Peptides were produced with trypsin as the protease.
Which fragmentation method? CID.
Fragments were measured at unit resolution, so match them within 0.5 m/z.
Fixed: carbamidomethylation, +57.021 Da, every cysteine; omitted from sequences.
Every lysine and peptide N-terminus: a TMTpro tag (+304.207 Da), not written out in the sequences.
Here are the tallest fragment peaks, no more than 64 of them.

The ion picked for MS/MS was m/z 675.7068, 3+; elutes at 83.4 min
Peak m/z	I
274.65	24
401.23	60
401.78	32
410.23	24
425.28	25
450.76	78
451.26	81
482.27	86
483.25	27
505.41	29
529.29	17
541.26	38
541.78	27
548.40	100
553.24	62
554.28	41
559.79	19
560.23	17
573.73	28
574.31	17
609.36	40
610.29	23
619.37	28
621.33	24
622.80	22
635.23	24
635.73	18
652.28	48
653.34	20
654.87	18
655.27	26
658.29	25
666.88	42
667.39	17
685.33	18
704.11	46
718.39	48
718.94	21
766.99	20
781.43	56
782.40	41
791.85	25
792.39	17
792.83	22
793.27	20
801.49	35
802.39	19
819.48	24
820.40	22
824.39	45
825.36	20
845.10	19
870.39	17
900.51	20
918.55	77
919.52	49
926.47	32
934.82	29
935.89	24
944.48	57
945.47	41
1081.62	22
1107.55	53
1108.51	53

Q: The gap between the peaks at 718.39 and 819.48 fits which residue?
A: For a gap of 101.09, the match is threonine (T), with residue mass 101.05.

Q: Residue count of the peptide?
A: Residue count: 16.

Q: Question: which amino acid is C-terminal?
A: Arginine (R).

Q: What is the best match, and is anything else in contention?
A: AVGSVTVYYEVAGHLR
Match confidence: 99%
Close rivals: -

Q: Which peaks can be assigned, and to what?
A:
* 425.28 = y3
* 482.27 = y4
* 553.24 = y5
* 652.28 = y6
* 781.43 = y7
* 944.48 = y8
* 1107.55 = y9
* 704.11 = y12^2+
* 619.37 = b4
* 718.39 = b5
* 819.48 = b6
* 918.55 = b7
* 1081.62 = b8
* 541.26 = b8^2+
* 622.80 = b9^2+
* 926.47 = b15^2+
* 766.99 = y14-H2O^2+
* 900.51 = b7-H2O
* 483.25 = y4 M+1
* 653.34 = y6 M+1
* 919.52 = b7 M+1
* 945.47 = y8 M+1

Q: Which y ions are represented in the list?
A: y3, y4, y5, y6, y7, y8, y9 and y12.

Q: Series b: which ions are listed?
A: b4, b5, b6, b7, b8, b9 and b15.

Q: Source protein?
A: Nuclear pore membrane glycoprotein 210 (NUP210, Q8TEM1), residues 1529 to 1544.